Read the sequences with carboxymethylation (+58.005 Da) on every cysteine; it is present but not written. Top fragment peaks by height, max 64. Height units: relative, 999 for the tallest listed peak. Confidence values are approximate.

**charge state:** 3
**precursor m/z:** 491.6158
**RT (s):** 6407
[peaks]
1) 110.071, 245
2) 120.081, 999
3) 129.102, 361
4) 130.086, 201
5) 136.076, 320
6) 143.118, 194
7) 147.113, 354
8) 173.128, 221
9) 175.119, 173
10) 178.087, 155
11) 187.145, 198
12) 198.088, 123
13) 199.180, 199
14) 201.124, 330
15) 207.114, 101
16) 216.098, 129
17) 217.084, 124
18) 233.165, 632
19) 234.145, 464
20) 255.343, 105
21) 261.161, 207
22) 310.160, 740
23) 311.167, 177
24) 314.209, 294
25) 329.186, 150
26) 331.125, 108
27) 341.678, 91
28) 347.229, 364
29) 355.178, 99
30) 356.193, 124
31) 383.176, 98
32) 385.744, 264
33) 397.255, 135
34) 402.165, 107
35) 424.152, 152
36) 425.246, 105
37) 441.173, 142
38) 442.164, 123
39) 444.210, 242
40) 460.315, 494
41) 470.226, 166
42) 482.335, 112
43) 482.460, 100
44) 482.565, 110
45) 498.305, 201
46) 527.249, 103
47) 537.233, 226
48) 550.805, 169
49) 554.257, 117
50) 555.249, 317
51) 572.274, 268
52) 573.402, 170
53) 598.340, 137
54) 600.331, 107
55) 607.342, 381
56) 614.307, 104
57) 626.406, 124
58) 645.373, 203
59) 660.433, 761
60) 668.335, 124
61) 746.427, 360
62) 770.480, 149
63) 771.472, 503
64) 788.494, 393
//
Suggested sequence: LSENAGIQSLLLSK (high)
Modified residues: none | Elemental formula: C64H113N17O22 | Precursor mass error: +0.7 ppm | Cleavages seen: 10 of 13 | Source protein: Ankycorbin (RAI14, Q9P0K7) | Species: Homo sapiens | Measured neutral mass: 1471.826 Da | Order not fixed by the main ion series: L1-S2, E3-N4, A5-G6
Annotation:
660.433	y6
771.472	y7-NH3
460.315	y4
234.145	y2
788.494	y7
347.229	y3
129.102	y1-H2O
147.113	y1
201.124	b2
555.249	b6-NH3
314.209	int SLL
572.274	b6
385.744	y7-H2O++
444.210	b4
173.128	a2
130.086	y1-NH3
573.402	y5
329.186	int IQS
770.480	y7-H2O
356.193	int NAGI
668.335	b7-NH3
554.257	b6-H2O
331.125	int SEN
402.165	int SENA

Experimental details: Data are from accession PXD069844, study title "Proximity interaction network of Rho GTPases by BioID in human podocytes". In terms of species, the sample is from Homo sapiens. Sample details: material: immortalized podocytes, streptavidin pulldown; treatment: BioID bait Rac1; genotype: nucleotide-free mutant. Proteins were digested with trypsin. Note that the instrument was Orbitrap Fusion.